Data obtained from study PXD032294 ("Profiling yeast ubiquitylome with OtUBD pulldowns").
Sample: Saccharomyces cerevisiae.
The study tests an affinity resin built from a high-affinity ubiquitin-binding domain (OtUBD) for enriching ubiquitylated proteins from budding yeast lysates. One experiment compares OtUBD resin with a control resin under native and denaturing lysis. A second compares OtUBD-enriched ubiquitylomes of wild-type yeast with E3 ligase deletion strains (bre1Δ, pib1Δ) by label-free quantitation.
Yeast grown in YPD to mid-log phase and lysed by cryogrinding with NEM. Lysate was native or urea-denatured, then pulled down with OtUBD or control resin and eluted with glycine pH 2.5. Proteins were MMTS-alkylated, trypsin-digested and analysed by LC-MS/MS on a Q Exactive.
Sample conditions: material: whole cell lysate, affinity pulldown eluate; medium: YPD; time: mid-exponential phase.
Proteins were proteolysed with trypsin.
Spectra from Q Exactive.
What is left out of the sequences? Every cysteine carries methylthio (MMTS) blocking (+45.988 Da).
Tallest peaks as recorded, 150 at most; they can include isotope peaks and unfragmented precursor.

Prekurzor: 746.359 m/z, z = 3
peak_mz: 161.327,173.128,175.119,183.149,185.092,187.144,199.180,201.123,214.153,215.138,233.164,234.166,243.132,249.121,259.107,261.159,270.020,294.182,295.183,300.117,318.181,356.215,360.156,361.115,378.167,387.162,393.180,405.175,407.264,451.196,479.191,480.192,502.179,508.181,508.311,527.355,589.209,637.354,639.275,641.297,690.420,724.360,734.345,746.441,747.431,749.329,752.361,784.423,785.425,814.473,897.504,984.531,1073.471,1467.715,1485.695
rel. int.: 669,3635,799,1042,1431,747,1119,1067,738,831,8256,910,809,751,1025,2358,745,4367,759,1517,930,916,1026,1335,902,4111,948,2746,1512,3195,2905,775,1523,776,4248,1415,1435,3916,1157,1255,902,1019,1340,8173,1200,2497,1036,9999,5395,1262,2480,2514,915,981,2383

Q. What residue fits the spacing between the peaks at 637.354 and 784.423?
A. Gap: 147.069 | Match: phenylalanine (F) | Residue mass: 147.068

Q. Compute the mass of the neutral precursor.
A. By the relation M = (m/z − 1.00728) × 3, M is 2236.055 Da.

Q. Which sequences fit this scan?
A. FLGSSM[Oxidation]LPSDSDSLFETLFK
Estimated probability: 99%

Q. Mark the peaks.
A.
y2: 294.182
y3: 407.264
y4: 508.311
y5: 637.354
y6: 784.423
y7: 897.504
y8: 984.531
y13: 1485.695
b2: 261.159
b3: 318.181
b6: 639.275
b7: 752.361
b7-H2O: 734.345
a2: 233.164
internal-SL-CO: 173.128
internal-PS: 185.092
internal-TL-CO: 187.144
internal-SL: 201.123
internal-TL: 215.138
internal-PSD: 300.117
internal-FET-H2O: 360.156
internal-FET: 378.167
internal-PSDSD: 502.179
internal-PSDSDS: 589.209
a2 iso1: 234.166
y2 iso1: 295.183
y6 iso1: 785.425

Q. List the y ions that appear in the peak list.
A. y2, y3, y4, y5, y6, y7, y8 and y13.

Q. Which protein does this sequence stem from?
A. DNA repair and recombination protein RDH54 (RDH54, P38086), residues 147 to 166.